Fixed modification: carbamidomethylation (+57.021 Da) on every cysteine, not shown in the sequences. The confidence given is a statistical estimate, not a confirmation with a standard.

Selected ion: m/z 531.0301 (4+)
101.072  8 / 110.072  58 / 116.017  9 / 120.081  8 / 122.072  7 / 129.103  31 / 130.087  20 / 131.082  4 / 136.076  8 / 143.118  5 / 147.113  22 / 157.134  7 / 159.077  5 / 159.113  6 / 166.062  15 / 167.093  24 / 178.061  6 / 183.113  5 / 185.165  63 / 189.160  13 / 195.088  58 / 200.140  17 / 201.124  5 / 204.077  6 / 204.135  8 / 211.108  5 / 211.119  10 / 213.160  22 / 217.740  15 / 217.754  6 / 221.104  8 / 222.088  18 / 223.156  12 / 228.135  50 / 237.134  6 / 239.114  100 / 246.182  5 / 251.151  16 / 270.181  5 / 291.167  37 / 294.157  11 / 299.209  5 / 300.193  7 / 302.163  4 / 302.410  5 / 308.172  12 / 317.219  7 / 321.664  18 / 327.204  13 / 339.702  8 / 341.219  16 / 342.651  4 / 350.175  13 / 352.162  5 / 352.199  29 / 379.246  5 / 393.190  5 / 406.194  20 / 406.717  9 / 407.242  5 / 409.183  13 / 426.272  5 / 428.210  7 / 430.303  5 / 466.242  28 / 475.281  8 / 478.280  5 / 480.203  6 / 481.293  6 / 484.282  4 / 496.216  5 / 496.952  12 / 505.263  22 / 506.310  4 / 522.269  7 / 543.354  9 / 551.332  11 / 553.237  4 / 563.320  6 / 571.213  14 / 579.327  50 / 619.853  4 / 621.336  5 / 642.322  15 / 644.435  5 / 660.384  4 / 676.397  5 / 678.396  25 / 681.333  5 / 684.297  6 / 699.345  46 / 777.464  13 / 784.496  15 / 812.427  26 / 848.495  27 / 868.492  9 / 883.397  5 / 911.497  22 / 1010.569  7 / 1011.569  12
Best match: HLCCLQALSAVSTHPSIVK (probable)
Elemental formula: C91H153N27O27S2 | Calculated monoisotopic mass: 2120.0871 Da | Explained intensity: 17% | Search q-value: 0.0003 | Observed mass: 2120.091 Da
Labelled peaks: 147.113 is y1+ | 246.182 is y2+ | 543.354 is y5+ | 868.492 is y8+ | 484.282 is y9++ | 563.320 is y11++ | 619.853 is y12++ | 251.151 is b2+ | 571.213 is b4+ | 684.297 is b5+ | 342.651 is b5++ | 883.397 is b7+ | 129.103 is y1-H2O+ | 130.087 is y1-NH3+ | 475.281 is y9-H2O++ | 223.156 is a2+ | 101.072 is immonium Q | 110.072 is immonium H

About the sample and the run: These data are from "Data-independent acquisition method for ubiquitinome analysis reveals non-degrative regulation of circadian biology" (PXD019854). Source species: Homo sapiens. The sample: strain: U2OS; material: cells; treatment: MG132 (proteasome inhibitor); dose: 10 µM; time: 4 h; medium: DMEM with 10% fetal bovine serum; extract: diGly (K-ε-GG) antibody enrichment; fraction: pool P2. For digestion, trypsin was used. MS/MS on Q Exactive, fragmentation by HCD.